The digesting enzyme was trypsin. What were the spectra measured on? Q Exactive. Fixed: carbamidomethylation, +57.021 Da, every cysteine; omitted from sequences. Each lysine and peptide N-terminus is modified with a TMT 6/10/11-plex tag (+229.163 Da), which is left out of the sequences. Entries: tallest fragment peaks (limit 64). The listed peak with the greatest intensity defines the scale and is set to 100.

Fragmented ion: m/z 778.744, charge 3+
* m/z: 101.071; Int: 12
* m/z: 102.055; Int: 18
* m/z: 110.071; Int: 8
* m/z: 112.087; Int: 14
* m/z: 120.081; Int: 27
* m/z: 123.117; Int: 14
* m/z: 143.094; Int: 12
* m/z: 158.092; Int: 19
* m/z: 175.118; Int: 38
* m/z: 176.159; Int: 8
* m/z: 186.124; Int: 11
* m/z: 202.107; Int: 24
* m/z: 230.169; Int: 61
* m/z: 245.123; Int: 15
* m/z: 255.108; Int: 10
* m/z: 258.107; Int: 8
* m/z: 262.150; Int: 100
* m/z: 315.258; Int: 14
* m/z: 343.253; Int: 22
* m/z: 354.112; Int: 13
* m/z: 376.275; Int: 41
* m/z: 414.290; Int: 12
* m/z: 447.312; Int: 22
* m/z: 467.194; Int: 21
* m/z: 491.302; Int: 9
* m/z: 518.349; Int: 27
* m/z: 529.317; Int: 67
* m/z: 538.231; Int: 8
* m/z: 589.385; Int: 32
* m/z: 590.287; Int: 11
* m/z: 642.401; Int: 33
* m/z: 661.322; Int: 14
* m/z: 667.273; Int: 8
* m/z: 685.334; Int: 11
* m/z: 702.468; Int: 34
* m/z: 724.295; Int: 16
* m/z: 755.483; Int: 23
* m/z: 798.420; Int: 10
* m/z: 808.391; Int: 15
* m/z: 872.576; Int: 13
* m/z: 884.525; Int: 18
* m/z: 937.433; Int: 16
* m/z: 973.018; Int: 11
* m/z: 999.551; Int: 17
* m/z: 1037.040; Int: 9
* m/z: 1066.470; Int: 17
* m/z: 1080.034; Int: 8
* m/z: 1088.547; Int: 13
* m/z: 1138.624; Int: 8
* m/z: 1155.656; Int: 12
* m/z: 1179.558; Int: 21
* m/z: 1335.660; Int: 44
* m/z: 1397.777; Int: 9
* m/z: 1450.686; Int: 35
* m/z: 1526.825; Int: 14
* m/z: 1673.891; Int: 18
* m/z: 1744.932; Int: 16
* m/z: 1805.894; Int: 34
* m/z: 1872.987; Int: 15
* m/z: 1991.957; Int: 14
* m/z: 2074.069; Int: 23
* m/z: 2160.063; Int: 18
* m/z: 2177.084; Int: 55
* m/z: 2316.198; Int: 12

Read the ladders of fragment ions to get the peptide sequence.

Precursor m/z 778.744 at 3+ works out to 2333.210 Da neutral mass.

The y ladder begins at 19.018 (water plus a proton) and is read from the C-terminus:
y1 175.118: +156.100 = R
y2 262.150: +87.032 = S
y? 590.287: +328.137 = a gap, not read here
y? 661.322: +71.035 = A
y? 808.391: +147.069 = F
y? 937.433: +129.042 = E
y? 1066.470: +129.037 = E
y? 1179.558: +113.088 = L/I
y? 1335.660: +156.102 = R
y? 1450.686: +115.026 = D
y? 1805.894: +355.208 = a gap, not read here
y? 1991.957: +186.063 = a gap that could be W, or A + D, or E + G
Delta (MH+ - last y): 342.26 = L/I with the terminal +229.16

b ladder as read from the N-terminus, with a proton (1.007) as the base:
b1 343.253: +342.246 = L/I with the terminal +229.16
b2 414.290: +71.037 = A
b3 529.317: +115.027 = D
b4 642.401: +113.084 = L/I
b5 755.483: +113.082 = L/I
b6 884.525: +129.042 = E
b7 999.551: +115.026 = D
b8 1155.656: +156.105 = R
b10 1397.777: +242.121 = a gap that could be E + L/I, or N + Q
b11 1526.825: +129.048 = E
b12 1673.891: +147.066 = F
b13 1744.932: +71.041 = A
b14 1872.987: +128.055 = Q

Given the precursor mass, the b ion at 1872.987 and the y ion at 262.150 break bonds that are 200.09 apart: a gap that could be A + E

Partial sequence: LADLLEDRLEEFAQ[200.09]SR. L stands for leucine or isoleucine, which have the same mass.

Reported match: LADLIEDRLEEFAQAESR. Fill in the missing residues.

Gap 200.09 -> AE (200.080)
Peptide mass: 2333.207 Da (calculated).

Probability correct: 0.99
What each peak is: 262.15: y2 | 529.32: b3 | 230.17: intact tag | 1335.66: y11 | 175.12: y1 | 1450.69: y12 | 1805.89: y15 | 642.40: b4 | 120.08: immonium F | 755.48: b5 | 343.25: b1 | 1179.56: y10 | 158.09: y1-NH3 | 102.06: immonium E | 1673.89: b12 | 884.53: b6 | 1066.47: y9 | 999.55: b7 | 1744.93: b13 | 937.43: y8 | 1872.99: b14 | 808.39: y7 | 245.12: y2-NH3 | 1991.96: y17 | 661.32: y6 | 1526.83: b11 | 315.26: a1 | 112.09: immonium R-NH3 | 101.07: immonium Q | 414.29: b2 | 1155.66: b8 | 590.29: y5 | 1037.04: b16^2 | 1397.78: b10 | 1138.62: b8-NH3